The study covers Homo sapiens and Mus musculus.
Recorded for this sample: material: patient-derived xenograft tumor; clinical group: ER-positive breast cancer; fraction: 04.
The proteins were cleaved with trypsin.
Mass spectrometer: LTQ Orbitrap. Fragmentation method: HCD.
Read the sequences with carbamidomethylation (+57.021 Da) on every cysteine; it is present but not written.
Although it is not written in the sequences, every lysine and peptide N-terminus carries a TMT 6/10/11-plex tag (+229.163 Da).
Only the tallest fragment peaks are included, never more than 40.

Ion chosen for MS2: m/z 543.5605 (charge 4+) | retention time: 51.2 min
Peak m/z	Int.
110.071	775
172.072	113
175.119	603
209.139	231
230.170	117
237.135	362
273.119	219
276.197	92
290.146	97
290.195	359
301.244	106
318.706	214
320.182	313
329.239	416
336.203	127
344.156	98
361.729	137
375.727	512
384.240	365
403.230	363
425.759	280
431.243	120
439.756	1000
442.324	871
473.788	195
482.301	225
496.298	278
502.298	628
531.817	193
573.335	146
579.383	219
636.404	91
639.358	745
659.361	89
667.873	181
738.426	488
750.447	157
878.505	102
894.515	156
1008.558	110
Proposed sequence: VIHGNQIATNGVVHVIDR
Probability correct: 99%
PTMs: only the fixed ones | Calculated mass: 2170.2174 Da | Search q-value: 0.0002 | Protein: Periostin (Postn, Q62009) | Neutral mass: 2170.213 Da
Assigned peaks: 110.071 [imm H], 172.072 [int. GN], 175.119 [y1], 209.139 [int. VH-28], 230.170 [whole tag], 237.135 [int. VH], 273.119 [y2-17], 290.146 [y2], 290.195 [b3^2], 301.244 [a1], 318.706 [b4^2], 320.182 [y5^2], 329.239 [b1], 336.203 [int. VVH], 344.156 [int. ATNG], 375.727 [b5^2], 403.230 [y3], 431.243 [b6-17^2], 439.756 [b6^2], 442.324 [b2], 496.298 [b7^2], 502.298 [y4], 531.817 [b8^2], 573.335 [b9-18^2], 579.383 [b3], 636.404 [b4], 639.358 [y5], 659.361 [b11-17^2], 667.873 [b11^2], 738.426 [y6], 750.447 [b5], 878.505 [b6], 894.515 [y8], 1008.558 [y9]